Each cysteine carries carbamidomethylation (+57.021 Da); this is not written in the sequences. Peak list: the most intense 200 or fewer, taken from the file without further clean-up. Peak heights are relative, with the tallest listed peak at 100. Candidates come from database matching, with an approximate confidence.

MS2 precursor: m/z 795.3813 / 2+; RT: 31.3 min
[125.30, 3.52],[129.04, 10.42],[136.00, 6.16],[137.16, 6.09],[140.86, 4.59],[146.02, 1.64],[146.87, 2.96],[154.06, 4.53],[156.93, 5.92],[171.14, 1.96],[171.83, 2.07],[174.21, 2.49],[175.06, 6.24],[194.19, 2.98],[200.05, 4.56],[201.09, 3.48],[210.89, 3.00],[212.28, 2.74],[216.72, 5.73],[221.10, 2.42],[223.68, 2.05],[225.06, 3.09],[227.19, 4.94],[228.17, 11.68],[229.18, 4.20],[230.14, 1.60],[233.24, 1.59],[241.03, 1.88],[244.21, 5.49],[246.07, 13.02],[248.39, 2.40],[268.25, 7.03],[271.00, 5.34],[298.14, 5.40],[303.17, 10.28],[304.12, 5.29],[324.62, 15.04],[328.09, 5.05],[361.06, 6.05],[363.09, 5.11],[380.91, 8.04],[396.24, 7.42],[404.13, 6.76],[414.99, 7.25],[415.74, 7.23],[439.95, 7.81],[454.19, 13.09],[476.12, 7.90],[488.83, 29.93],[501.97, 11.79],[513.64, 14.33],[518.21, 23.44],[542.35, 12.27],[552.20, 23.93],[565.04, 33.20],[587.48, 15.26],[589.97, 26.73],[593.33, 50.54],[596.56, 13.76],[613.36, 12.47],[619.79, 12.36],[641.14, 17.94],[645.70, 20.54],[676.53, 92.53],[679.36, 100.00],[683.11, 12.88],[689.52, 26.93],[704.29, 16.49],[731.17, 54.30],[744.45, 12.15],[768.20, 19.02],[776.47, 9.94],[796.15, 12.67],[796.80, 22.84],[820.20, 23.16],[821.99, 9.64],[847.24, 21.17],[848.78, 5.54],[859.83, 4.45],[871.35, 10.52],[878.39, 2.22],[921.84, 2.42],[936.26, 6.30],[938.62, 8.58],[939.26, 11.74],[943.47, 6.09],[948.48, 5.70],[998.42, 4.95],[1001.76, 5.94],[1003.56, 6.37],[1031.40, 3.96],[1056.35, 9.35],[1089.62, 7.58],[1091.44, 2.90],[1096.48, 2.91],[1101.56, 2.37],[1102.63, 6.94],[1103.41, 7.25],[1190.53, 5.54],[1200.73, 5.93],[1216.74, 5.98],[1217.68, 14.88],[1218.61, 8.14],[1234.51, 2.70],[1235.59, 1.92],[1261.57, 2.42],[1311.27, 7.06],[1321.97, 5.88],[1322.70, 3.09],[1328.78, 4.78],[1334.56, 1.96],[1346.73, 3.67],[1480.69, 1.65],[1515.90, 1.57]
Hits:
1) SSAQDYYSAVSQRK, 0.90
Modified residues: none
Chemical formula: C67H104N20O25
Calculated monoisotopic mass: 1588.7481 Da
Matched intensity: 9%
Backbone bonds with an ion: 6 of 13
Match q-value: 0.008
Organism: Fusarium oxysporum
Precursor neutral mass: 1588.748 Da
Fragment annotation: 518.21 is y4, 246.07 is b3, 542.35 is y9-H2O++, 228.17 is b3-H2O, 129.04 is y1-H2O, 303.17 is y2, 938.62 is y8, 175.06 is b2, 136.00 is immonium Y, 156.93 is b2-H2O, 1101.56 is y9

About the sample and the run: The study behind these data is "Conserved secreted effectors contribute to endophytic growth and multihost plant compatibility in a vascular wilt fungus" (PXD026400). The sample is from Fusarium oxysporum f. sp. lycopersici 4287. The digest was prepared with trypsin. Data were collected on LTQ Orbitrap Elite. MS2 resolution: low (0.5 m/z tolerance).